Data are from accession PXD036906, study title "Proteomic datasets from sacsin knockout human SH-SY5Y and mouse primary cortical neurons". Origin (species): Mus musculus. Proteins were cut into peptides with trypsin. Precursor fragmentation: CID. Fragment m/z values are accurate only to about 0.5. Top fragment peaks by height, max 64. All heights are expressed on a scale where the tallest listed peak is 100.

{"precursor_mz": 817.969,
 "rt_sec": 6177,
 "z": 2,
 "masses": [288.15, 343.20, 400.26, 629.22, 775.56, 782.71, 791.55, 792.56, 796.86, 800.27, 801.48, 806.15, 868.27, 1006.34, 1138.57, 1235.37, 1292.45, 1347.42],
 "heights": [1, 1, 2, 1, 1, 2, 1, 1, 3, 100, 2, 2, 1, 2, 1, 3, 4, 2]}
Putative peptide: (tmt)-LGPPPEGELVELR
ID confidence: fairly confident
Modified residues: a TMT 6/10/11-plex tag on the N-terminus | Formula: C71[13C]4H124N17[15N]O22 | Monoisotopic mass: 1633.9242 Da | Explained intensity: 10% | Cleavages seen: 4 of 12 | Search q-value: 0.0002 | Protein match: Lysine-specific demethylase 4B (Kdm4b, Q91VY5) | Taxon: Mus musculus | Precursor neutral mass: 1633.923 Da | Residues the ladder does not order: P3-E8, L9-E11, L12-R13
Marked peaks: b1 at 343.20 | y5 at 629.22 | b8 at 1006.34 | y11 at 1235.37 | y12 at 1292.45 | b11 at 1347.42